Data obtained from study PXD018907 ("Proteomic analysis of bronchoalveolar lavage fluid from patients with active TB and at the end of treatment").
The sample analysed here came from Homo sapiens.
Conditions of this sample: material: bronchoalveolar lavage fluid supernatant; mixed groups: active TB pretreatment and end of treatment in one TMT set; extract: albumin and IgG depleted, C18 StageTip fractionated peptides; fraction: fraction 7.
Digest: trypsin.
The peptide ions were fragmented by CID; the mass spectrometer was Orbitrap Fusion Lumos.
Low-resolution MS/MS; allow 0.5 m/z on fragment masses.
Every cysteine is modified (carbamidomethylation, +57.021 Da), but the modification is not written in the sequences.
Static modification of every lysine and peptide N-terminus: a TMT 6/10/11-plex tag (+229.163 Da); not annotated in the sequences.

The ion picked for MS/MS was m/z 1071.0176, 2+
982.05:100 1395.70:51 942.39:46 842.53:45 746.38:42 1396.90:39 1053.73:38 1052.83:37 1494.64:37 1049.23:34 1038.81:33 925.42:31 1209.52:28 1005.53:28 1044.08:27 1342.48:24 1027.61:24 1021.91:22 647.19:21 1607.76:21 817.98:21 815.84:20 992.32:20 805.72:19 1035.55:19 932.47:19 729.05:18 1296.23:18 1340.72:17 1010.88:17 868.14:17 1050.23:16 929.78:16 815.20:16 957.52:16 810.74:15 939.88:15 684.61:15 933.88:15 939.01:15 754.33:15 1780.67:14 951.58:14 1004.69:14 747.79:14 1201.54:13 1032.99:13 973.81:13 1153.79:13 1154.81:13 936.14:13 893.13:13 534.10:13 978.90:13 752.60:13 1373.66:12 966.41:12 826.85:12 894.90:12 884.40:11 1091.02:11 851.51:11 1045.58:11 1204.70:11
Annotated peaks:
y4: 534.10
y5: 647.19
y6: 746.38
y8: 932.47
y9: 1045.58
y15: 1780.67
b8: 1209.52
b10: 1395.70
b11: 1494.64
b12: 1607.76
Matches: {"MPCAEDYLSVVLNQLC": "99%"}
Modifications: only the fixed ones | Chemical formula: C89[13C]4H150N21[15N]O29S3 | Precursor error: +0.0 ppm | Matched intensity: 19% | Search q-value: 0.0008 | Protein: Albumin (ALB, P02768) | Position in protein: 470-485 | Neutral mass: 2140.021 Da | Cleavage: one end was not made by the enzyme | Stretches of unproven order: P2-Y7, S9-V10, N13-C16